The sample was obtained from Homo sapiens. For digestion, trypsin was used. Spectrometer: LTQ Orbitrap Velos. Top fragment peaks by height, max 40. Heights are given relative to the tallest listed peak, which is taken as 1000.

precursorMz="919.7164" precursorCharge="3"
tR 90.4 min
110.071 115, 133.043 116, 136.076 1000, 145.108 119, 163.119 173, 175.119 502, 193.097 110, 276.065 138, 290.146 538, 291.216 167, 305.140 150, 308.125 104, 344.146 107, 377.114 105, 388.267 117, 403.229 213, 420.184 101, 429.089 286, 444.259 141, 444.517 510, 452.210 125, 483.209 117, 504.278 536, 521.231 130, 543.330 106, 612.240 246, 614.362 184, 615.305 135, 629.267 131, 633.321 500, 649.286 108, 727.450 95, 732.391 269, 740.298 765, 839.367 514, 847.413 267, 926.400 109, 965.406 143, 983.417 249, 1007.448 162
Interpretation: (itraq4)-C(cam)FC(cam)QVSGYLDDC(cam)TC(cam)DVETIDR
Assignment confidence: firm, 99%
PTMs: an iTRAQ 4-plex tag on the N-terminus, carbamidomethylation on C1, carbamidomethylation on C3, carbamidomethylation on C12 and carbamidomethylation on C14
Elemental formula: C109[13C]3H173N30[15N]O42S4
Theoretical neutral mass: 2756.1308 Da
Precursor error: -1.3 ppm
Intensity explained: 73%
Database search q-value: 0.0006
Protein match: ERO1-like protein alpha (ERO1A, Q96HE7)
Taxon: Homo sapiens
Observed mass: 2756.127 Da
Stretches of unproven order: Y8-T13
What each peak is:
110.071 115 [n/a], 133.043 116 [Imm-C(cam)], 136.076 1000 [Imm-Y], 145.108 119 [intact tag], 163.119 173 [n/a], 175.119 502 [y1], 193.097 110 [n/a], 276.065 138 [internal DC(cam)], 290.146 538 [y2], 291.216 167 [n/a], 305.140 150 [b1], 308.125 104 [internal SGY], 344.146 107 [internal LDD], 377.114 105 [internal DC(cam)T], 388.267 117 [n/a], 403.229 213 [y3], 420.184 101 [n/a], 429.089 286 [n/a], 444.259 141 [n/a], 444.517 510 [n/a], 452.210 125 [b2], 483.209 117 [n/a], 504.278 536 [y4], 521.231 130 [n/a], 543.330 106 [n/a], 612.240 246 [b3], 614.362 184 [n/a], 615.305 135 [y5-H2O], 629.267 131 [n/a], 633.321 500 [y5], 649.286 108 [n/a], 727.450 95 [n/a], 732.391 269 [y6], 740.298 765 [b4], 839.367 514 [b5], 847.413 267 [y7], 926.400 109 [b6], 965.406 143 [b7-H2O], 983.417 249 [b7], 1007.448 162 [y8]